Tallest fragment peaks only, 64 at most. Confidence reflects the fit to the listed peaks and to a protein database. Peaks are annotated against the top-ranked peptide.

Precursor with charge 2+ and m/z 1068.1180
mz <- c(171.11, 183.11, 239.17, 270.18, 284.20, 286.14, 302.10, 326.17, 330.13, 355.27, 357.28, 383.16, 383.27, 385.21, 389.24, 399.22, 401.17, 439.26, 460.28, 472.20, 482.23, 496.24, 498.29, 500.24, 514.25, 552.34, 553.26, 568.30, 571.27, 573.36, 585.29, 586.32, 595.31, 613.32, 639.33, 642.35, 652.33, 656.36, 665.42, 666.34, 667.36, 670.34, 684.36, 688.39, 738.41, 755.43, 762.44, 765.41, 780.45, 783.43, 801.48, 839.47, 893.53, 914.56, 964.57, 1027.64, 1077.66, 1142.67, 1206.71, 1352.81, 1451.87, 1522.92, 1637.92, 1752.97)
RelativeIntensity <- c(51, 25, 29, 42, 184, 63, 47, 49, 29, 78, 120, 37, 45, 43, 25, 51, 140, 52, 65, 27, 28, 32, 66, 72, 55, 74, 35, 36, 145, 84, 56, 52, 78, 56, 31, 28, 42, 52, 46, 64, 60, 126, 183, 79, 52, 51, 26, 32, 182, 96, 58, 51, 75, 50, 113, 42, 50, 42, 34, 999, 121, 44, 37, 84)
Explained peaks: {"y3": 389.24, "y4": 460.28, "y5": 573.36, "y6": 688.39, "y7": 801.48, "y8": 914.56, "y9": 1027.64, "y10": 1142.67, "y12": 1352.81, "y13": 1451.87, "y14": 1522.92, "y15": 1637.92, "y16": 1752.97, "b2": 171.11, "b3": 284.20, "b4": 383.27, "b5": 498.29, "b6": 613.32, "b7": 684.36, "b8": 783.43, "b6-18": 595.31, "b8-18": 765.41, "a4": 355.27, "a7": 656.36, "a8": 755.43, "internal GLV": 270.18, "internal DAV": 286.14, "internal DDA": 302.10, "internal PLD": 326.17, "internal VDD": 330.13, "internal GLVD": 385.21, "internal VDDA": 401.17, "internal PLDI": 439.26, "internal PLDIL": 552.34, "internal PLDILL": 665.42}
Candidate sequences:
1. LGLVDDAVPLDILLDIAIEK (99%)
Mods: none; Chemical formula: C98H167N21O31; Theoretical neutral mass: 2134.2137 Da; Precursor mass error: +3.6 ppm; Cleavages seen: 15 of 19; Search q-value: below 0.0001; Protein: Fatty acid oxidation complex subunit alpha (fadJ, Q7N288); Position in protein: 197-216; Protein's organism: Photorhabdus laumondii; Observed mass: 2134.221 Da; Stretches of unproven order: L1-G2, P9-L10, I18-K20

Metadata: Organism of origin: Photorhabdus laumondii. Peptides were produced with trypsin as the protease. Source instrument: Q Exactive.